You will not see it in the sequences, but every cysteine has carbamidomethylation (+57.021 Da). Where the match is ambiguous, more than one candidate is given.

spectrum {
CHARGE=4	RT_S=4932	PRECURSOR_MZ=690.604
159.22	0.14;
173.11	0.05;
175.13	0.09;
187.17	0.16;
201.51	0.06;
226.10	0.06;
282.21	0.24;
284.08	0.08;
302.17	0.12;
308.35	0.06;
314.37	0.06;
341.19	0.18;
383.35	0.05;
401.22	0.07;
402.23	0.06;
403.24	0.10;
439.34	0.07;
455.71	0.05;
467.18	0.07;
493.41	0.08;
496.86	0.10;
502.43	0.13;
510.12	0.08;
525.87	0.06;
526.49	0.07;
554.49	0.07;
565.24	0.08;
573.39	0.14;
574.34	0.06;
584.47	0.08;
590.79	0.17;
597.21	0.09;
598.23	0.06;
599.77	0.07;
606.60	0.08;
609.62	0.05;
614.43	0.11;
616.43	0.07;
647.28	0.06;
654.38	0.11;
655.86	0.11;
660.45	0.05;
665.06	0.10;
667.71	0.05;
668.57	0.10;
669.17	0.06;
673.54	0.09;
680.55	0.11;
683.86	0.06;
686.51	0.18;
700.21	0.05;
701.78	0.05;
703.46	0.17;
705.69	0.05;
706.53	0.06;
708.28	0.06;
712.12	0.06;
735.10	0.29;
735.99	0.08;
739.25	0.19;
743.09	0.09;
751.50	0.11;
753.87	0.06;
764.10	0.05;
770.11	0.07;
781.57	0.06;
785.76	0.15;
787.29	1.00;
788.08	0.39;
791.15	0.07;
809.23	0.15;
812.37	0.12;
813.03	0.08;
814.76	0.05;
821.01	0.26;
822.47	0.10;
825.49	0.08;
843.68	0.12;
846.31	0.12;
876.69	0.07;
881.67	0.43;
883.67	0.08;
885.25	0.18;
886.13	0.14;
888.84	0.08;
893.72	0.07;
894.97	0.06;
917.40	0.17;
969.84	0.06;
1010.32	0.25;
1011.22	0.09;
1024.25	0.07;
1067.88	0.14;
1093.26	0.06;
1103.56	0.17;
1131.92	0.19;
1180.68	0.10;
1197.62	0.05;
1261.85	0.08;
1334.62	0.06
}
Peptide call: VSLTPGADWAATLAAHDLCHVAVVER [very high, 99%]
Modified residues: only the fixed ones
Calculated monoisotopic mass: 2758.3861 Da
Intensity explained: 40%
Cleavages seen: 17 of 25
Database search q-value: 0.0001
Protein match: Adenine deaminase (ade, B7KX34)
Order taken from the database: V1-S2, G6-A7, T12-L13, D17-V21, V24-E25
Peak assignments: 175.13 y1 +R; 403.24 y3 +VE; 502.43 y4 +V; 573.39 y5 +A; 1197.62 y10; 1334.62 y11 +H; 703.46 y12(2+) +A; 739.25 y13(2+) +A; 846.31 y15(2+) +TL; 881.67 y16(2+) +A; 917.40 y17(2+) +A; 1010.32 y18(2+) +W; 1067.88 y19(2+) +D; 1131.92 y21(2+) +GA; 787.29 y22(3+) +P; 821.01 y23(3+) +T; 187.17 b2 +VS; 401.22 b4 +LT; 654.38 y6-H2O; 282.21 b3-H2O; 383.35 b4-H2O; 686.51 parent-H2O(4+); 159.22 immonium W; 574.34 y5 13C

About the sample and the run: Organism of origin: Methylorubrum extorquens PA1. Recorded for this sample: strain: PA1; material: bacterial cells; setting: in planta (Arabidopsis thaliana phyllosphere). Protease used: trypsin. Instrument and fragmentation method: Orbitrap Fusion, HCD. Fragments were measured at unit resolution, so match them within 0.5 m/z.